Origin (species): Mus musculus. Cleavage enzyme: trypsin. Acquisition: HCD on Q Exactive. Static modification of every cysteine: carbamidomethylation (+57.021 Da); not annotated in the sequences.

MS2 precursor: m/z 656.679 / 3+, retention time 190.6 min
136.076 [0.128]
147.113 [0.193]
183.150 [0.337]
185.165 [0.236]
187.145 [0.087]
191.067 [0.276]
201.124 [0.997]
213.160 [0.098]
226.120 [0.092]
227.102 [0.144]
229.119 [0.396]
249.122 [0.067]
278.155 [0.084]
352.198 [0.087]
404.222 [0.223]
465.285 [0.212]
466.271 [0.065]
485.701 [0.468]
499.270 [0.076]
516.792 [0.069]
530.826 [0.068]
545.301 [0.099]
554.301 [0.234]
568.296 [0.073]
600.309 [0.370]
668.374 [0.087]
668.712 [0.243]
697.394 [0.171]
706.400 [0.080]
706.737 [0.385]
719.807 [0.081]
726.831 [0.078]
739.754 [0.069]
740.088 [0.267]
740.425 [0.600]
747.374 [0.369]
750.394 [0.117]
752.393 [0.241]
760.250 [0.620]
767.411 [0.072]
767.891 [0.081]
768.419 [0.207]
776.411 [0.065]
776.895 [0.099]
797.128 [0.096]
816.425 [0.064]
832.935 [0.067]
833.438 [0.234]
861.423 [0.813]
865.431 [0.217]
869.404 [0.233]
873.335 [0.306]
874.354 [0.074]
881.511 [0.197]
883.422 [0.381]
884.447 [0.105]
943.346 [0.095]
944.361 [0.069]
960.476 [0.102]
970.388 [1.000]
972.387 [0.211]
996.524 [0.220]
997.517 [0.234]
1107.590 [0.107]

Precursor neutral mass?
By the relation M = (m/z − 1.00728) × 3, M is 1967.015 Da.

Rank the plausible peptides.
- ERAAATFNPELITHILDG - near certain

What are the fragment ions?
861.423 [b8] | 600.309 [b6] | 747.374 [b7] | 191.067 [y2] | 833.438 [y16-NH3++] | 554.301 [y5] | 465.285 [internal LITH] | 768.419 [y7] | 881.511 [y8] | 1107.590 [y10] | 545.301 [y10-H2O++] | 352.198 [internal ITH] | 767.891 [b14-NH3++] | 499.270 [b5] | 832.935 [b15++] | 776.411 [b14++]